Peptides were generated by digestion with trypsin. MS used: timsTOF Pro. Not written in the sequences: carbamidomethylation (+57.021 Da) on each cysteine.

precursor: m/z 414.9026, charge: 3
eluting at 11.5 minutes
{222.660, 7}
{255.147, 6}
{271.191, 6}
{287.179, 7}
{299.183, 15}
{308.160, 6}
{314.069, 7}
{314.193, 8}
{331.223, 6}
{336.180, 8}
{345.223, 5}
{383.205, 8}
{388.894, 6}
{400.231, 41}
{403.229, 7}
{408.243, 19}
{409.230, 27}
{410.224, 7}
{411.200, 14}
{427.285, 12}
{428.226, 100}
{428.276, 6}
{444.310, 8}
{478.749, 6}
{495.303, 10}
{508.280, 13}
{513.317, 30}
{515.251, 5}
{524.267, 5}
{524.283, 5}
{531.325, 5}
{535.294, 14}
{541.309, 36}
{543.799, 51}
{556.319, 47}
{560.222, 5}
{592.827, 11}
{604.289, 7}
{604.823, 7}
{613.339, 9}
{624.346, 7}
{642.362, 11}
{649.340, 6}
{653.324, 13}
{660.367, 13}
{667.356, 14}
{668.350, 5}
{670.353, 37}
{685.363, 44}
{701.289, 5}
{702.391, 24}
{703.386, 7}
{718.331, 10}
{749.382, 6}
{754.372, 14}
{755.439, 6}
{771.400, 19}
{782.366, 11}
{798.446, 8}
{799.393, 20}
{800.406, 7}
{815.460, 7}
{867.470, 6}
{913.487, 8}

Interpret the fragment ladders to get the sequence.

The precursor m/z of 414.9026 at charge 3+ translates to a neutral mass of 1241.686 Da.

y series, read from the C-terminus, starting from water plus a proton (19.018):
y2 331.223: +312.205 = tentatively R + R
y3 444.310: +113.087 = L/I
y5 702.391: +258.081 = tentatively E + E
y6 815.460: +113.069 = L/I
From the last y ion to the whole peptide (MH+): 427.23 = an open gap

b series from the N-terminal end, starting value H+ (1.007):
b(n) 299.183: +298.176 = an open gap
b(n) 428.226: +129.043 = E
b(n) 541.309: +113.083 = L/I
b(n) 670.353: +129.044 = E
b(n) 799.393: +129.040 = E
Interval from the last b ion to the full peptide (MH+ less H2O): 425.29 = an open gap

These singly charged ions give only part of the sequence: <gap 298.176>ELEEL<gap 312.205>. Any L could be I.

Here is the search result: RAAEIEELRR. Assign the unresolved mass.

RAA weighs 298.175, for the gap of 298.176.
RR weighs 312.202, for the gap of 312.205.
Peptide mass: 1241.684 Da (calculated).

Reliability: 99%
Labelled peaks: 222.660 y3(2+), 271.191 a3, 287.179 y4(2+), 299.183 b3, 314.193 y2-NH3, 331.223 y2, 400.231 a4, 408.243 y6(2+), 409.230 precursor-NH3(3+), 411.200 b4-NH3, 427.285 y3-NH3, 428.226 b4, 444.310 y3, 508.280 y8(2+), 513.317 a5, 524.283 b5-NH3, 535.294 y9-NH3(2+), 541.309 b5, 543.799 y9(2+), 556.319 y4-NH3, 642.362 a6, 653.324 b6-NH3, 670.353 b6, 685.363 y5-NH3, 702.391 y5, 771.400 a7, 782.366 b7-NH3, 798.446 y6-NH3, 799.393 b7, 815.460 y6